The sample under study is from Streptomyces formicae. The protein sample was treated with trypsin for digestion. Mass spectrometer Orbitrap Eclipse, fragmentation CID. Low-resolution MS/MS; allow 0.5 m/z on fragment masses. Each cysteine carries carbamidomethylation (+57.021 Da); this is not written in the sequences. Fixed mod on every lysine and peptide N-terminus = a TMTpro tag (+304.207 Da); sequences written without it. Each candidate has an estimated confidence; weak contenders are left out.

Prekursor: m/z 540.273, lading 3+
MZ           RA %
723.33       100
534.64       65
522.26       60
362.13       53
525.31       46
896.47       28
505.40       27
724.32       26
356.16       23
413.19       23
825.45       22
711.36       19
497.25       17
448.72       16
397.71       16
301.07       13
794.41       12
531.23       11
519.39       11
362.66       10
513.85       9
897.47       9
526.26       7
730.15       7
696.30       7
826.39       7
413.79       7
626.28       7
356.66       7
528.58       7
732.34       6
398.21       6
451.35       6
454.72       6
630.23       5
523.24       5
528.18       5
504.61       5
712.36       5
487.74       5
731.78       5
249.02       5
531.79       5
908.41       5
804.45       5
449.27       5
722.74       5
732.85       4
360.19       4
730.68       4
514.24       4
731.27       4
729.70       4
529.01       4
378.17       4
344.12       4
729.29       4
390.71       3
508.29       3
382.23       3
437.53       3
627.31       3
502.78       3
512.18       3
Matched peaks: {"y3 +NAR": 360.19, "y4 +H": 497.25, "y5 +E": 626.28, "y6 +P": 723.33, "y6++": 362.66, "y7 +A": 794.41, "y7++": 397.71, "y8 +N": 908.41, "y8++": 454.72, "b2 +GY": 525.31, "b3 +W": 711.36, "b3++": 356.16, "b4 +N": 825.45, "b4++": 413.19, "b5 +A": 896.47, "b5++": 448.72, "prec-H2O+++": 534.64, "b2 iso1": 526.26, "y5 iso1": 627.31, "b3 iso1": 712.36, "y6 iso1": 724.32, "b4 iso1": 826.39, "b5 iso1": 897.47}
Top hit: GYWNAPEHNAR
Assignment confidence: confident, 99%
Could also be: none
PTMs: only the fixed ones; Elemental formula: C66[13C]7H104N20[15N]2O20; Theoretical neutral mass: 1617.7973 Da; Cleavages seen: 7 of 10; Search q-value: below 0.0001; Organism: Streptomyces formicae; Neutral mass: 1617.797 Da